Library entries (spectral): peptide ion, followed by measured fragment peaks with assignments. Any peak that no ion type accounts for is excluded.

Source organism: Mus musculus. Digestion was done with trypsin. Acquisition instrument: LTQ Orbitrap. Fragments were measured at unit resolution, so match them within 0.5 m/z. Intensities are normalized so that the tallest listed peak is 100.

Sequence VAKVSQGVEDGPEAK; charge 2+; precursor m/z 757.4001
398.41 ... 21 <b4>
501.25 ... 59 <y5>
672.70 ... 64 <y13 2+>
745.54 ... 20 <y7>
748.70 ... 100 <p-H2O 2+>
901.44 ... 24 <y9>
1013.62 ... 49 <b10>
1014.56 ... 16 <b10 M+1>
1116.51 ... 49 <y11>
1117.48 ... 27 <y11 M+1>
1215.51 ... 17 <y12>
1216.52 ... 16 <y12 M+1>
1296.45 ... 13 <b13>
Confidence: 0.99